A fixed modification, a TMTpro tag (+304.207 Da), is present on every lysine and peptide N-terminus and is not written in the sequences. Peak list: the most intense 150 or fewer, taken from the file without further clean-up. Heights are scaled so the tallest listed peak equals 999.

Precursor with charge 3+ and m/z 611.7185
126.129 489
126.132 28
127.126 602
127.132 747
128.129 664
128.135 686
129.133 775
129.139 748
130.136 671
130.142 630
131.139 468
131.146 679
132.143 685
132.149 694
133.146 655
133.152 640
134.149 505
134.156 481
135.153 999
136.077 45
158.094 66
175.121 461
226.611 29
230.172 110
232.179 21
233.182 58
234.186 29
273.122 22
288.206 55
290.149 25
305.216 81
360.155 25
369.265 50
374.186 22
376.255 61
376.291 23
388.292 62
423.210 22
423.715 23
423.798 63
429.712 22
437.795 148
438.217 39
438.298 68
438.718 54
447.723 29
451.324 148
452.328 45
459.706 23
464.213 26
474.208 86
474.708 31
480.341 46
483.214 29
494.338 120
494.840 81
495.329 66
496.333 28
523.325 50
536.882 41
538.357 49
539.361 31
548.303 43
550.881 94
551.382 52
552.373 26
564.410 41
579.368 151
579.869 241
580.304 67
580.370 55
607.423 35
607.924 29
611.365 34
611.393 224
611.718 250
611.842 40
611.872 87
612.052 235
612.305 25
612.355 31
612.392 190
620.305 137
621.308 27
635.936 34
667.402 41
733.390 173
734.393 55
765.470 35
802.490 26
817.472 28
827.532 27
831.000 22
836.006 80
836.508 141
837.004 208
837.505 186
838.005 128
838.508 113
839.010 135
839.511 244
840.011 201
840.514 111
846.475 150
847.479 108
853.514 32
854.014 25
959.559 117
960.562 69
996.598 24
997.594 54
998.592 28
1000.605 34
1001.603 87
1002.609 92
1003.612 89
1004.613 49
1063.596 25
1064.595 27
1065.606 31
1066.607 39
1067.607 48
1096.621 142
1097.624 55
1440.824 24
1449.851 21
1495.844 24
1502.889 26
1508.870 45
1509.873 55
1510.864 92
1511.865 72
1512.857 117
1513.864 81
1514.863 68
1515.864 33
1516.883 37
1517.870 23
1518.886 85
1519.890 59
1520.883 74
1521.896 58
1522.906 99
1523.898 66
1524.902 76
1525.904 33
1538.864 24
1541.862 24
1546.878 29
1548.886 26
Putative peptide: KHLIIGVSSDR, very high, 99%
Modifications: only the fixed ones; Chemical formula: C69[13C]14H143N19[15N]4O22; Theoretical neutral mass: 1832.1129 Da; Mass error: +11.3 ppm; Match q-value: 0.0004; Protein match: ATP synthase F(1) complex subunit gamma, mitochondrial (Atp5f1c, Q91VR2); Stretches of unproven order: none
Fragment annotation: 175.121 [y1] | 290.149 [y2] | 464.213 [y4] | 620.305 [y6] | 733.390 [y7] | 846.475 [y8] | 959.559 [y9] | 1096.621 [y10] | 369.265 [b1^2+] | 437.795 [b2^2+] | 494.338 [b3^2+] | 550.881 [b4^2+] | 607.423 [b5^2+] | 635.936 [b6^2+] | 158.094 [y1-17] | 273.122 [y2-17] | 360.155 [y3-17] | 611.718 [precursor^3+] | 305.216 [cleaved tag] | 126.129 [tag reporter] | 126.132 [tag reporter] | 127.126 [tag reporter] | 127.132 [tag reporter] | 128.129 [tag reporter] | 128.135 [tag reporter] | 129.133 [tag reporter] | 129.139 [tag reporter] | 130.136 [tag reporter] | 130.142 [tag reporter] | 131.139 [tag reporter] | 131.146 [tag reporter] | 132.143 [tag reporter] | 132.149 [tag reporter] | 133.146 [tag reporter] | 133.152 [tag reporter] | 134.149 [tag reporter] | 134.156 [tag reporter] | 135.153 [tag reporter] | 438.298 [b2^2+ 13C] | 494.840 [b3^2+ 13C] | 551.382 [b4^2+ 13C] | 607.924 [b5^2+ 13C] | 612.052 [precursor^3+ 13C] | 612.392 [precursor^3+ 13C2] | 621.308 [y6 13C] | 734.393 [y7 13C] | 847.479 [y8 13C] | 960.562 [y9 13C] | 1097.624 [y10 13C]

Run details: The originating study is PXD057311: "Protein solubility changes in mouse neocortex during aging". The sample was taken from Mus musculus. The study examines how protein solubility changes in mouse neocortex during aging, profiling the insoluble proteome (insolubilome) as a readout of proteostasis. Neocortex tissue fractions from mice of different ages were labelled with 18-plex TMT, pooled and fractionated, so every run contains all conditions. Sample conditions: run type: fraction series; material: neocortex; fraction: basic pH fraction 30. Digestion was done with trypsin. MS/MS on Orbitrap Exploris 480, fragmentation by HCD.